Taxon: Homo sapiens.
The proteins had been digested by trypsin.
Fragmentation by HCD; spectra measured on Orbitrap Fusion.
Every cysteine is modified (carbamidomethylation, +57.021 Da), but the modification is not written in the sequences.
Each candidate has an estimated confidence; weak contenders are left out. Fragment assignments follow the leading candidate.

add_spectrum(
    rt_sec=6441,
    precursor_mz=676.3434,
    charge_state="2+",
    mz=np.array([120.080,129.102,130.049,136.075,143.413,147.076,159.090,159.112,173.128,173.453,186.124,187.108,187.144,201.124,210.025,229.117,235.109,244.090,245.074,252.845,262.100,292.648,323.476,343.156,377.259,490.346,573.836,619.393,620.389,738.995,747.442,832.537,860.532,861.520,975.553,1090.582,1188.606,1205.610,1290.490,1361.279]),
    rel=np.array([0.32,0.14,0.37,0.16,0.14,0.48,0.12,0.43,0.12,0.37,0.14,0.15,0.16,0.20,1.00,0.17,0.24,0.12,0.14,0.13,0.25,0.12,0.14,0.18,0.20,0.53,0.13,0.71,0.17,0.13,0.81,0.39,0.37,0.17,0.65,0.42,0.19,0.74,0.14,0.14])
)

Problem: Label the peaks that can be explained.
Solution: y1 +Q = 147.076 | y2 +D = 262.100 | b3 +R[+6.0201]TL = 377.259 | b4 +L = 490.346 | b5 +E = 619.393 | b6 +Q = 747.442 | b7 +L = 860.532 | b8 +D = 975.553 | b9 +D = 1090.582 | b10 +D = 1205.610 | y1-NH3 = 130.049 | y2-H2O = 244.090 | y2-NH3 = 245.074 | a7 = 832.537 | internal LD-CO = 201.124 | internal LD = 229.117

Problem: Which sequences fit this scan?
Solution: R[+6.0201]TLLEQLDDDQ (prob. 0.99)

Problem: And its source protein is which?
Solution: Pre-mRNA-processing factor 40 homolog A (PRPF40A, O75400), residues 947 to 957.